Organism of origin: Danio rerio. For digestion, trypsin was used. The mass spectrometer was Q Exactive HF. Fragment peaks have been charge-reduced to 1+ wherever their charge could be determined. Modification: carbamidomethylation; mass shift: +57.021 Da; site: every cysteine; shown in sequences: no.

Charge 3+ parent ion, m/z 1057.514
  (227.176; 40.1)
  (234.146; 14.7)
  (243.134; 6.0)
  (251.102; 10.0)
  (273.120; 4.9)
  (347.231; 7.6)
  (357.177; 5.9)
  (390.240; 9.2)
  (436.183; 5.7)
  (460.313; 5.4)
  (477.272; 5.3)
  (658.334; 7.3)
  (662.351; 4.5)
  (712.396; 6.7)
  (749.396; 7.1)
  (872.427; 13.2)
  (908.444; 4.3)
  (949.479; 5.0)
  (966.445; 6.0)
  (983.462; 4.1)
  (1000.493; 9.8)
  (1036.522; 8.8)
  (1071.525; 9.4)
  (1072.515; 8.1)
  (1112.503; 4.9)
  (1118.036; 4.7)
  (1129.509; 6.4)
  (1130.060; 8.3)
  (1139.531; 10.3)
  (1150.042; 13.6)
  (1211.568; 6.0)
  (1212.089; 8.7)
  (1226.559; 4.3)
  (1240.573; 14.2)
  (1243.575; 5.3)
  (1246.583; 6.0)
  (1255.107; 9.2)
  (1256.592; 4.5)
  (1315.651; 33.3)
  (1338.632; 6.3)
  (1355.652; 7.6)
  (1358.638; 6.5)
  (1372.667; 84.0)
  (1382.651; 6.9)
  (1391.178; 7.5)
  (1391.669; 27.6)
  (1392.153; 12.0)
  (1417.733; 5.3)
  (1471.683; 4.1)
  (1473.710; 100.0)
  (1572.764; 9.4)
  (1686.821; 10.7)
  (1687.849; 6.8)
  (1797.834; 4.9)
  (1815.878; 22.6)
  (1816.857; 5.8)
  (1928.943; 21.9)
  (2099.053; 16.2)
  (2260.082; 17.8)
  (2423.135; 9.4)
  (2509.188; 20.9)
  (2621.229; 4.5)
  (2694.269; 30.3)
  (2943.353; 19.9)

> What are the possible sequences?
LLYSGQSYCGLIENVTGPFAQCHDIISK
Estimated probability: 0.99
Next best: none

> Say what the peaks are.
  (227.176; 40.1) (b2)
  (234.146; 14.7) (y2)
  (243.134; 6.0) (internal IE)
  (251.102; 10.0) (internal YS)
  (273.120; 4.9) (internal SGQ)
  (347.231; 7.6) (y3)
  (357.177; 5.9) (internal IEN)
  (390.240; 9.2) (b3)
  (436.183; 5.7) (internal YSGQ)
  (460.313; 5.4) (y4)
  (477.272; 5.3) (b4)
  (658.334; 7.3) (y11^2)
  (662.351; 4.5) (b6)
  (712.396; 6.7) (y6)
  (749.396; 7.1) (b7)
  (872.427; 13.2) (y7)
  (908.444; 4.3) (y16^2)
  (949.479; 5.0) (unassigned)
  (966.445; 6.0) (unassigned)
  (983.462; 4.1) (y8-NH3)
  (1000.493; 9.8) (y8)
  (1036.522; 8.8) (unassigned)
  (1071.525; 9.4) (y9)
  (1072.515; 8.1) (unassigned)
  (1112.503; 4.9) (unassigned)
  (1118.036; 4.7) (unassigned)
  (1129.509; 6.4) (b10)
  (1130.060; 8.3) (y20^2)
  (1139.531; 10.3) (unassigned)
  (1150.042; 13.6) (unassigned)
  (1211.568; 6.0) (y21^2)
  (1212.089; 8.7) (unassigned)
  (1226.559; 4.3) (unassigned)
  (1240.573; 14.2) (unassigned)
  (1243.575; 5.3) (unassigned)
  (1246.583; 6.0) (y22-NH3^2)
  (1255.107; 9.2) (y22^2)
  (1256.592; 4.5) (unassigned)
  (1315.651; 33.3) (y11)
  (1338.632; 6.3) (b12-NH3)
  (1355.652; 7.6) (b12)
  (1358.638; 6.5) (unassigned)
  (1372.667; 84.0) (y12)
  (1382.651; 6.9) (y25-NH3^2)
  (1391.178; 7.5) (y25^2)
  (1391.669; 27.6) (unassigned)
  (1392.153; 12.0) (unassigned)
  (1417.733; 5.3) (unassigned)
  (1471.683; 4.1) (unassigned)
  (1473.710; 100.0) (y13)
  (1572.764; 9.4) (y14)
  (1686.821; 10.7) (y15)
  (1687.849; 6.8) (unassigned)
  (1797.834; 4.9) (y16-H2O)
  (1815.878; 22.6) (y16)
  (1816.857; 5.8) (unassigned)
  (1928.943; 21.9) (y17)
  (2099.053; 16.2) (y19)
  (2260.082; 17.8) (unassigned)
  (2423.135; 9.4) (unassigned)
  (2509.188; 20.9) (y22)
  (2621.229; 4.5) (unassigned)
  (2694.269; 30.3) (y24)
  (2943.353; 19.9) (unassigned)

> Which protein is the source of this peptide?
IgGFc-binding protein (si:dkey-65b12.6, A0A8M6YYG1), residues 4495 to 4522.

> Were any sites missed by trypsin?
It has none.

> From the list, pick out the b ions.
b2, b3, b4, b6, b7, b10 and b12.